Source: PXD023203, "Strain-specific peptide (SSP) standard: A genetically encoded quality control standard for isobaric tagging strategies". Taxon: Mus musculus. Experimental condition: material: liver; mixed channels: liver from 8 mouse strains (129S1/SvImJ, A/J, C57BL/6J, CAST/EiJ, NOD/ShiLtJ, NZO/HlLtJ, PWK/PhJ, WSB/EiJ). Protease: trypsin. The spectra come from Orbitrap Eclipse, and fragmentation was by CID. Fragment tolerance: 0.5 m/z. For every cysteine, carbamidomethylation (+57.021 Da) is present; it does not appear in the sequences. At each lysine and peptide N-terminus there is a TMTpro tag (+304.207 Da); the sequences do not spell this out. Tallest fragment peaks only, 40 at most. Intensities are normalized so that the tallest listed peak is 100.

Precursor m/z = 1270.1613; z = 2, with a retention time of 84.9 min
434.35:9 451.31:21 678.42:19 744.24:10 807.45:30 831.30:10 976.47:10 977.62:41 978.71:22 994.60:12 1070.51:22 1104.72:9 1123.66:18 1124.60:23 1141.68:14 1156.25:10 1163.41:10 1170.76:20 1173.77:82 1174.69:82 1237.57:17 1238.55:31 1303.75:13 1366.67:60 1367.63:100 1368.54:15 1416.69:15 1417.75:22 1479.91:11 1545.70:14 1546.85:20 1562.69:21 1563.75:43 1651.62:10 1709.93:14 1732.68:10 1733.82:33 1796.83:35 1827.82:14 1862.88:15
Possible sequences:
1. EFYSYENEPVGIENLK - 99%
Mods: only the fixed ones; Elemental formula: C104[13C]14H177N21[15N]4O36; Calculated monoisotopic mass: 2538.3139 Da; Cleavages seen: 11 of 15; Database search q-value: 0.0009; From protein: Microsomal triglyceride transfer protein large subunit (Mttp, O08601); Residues: 134-149
Peak identities: 434.35 (b1); 451.31 (y1); 678.42 (y3); 744.24 (b3); 807.45 (y4); 831.30 (b4); 976.47 (b5-H2O); 977.62 (y6); 978.71 (y6 iso1); 994.60 (b5); 1123.66 (b6); 1173.77 (y8); 1237.57 (b7); 1366.67 (b8); 1416.69 (y10); 1545.70 (b10-NH3 or y11); 1562.69 (b10)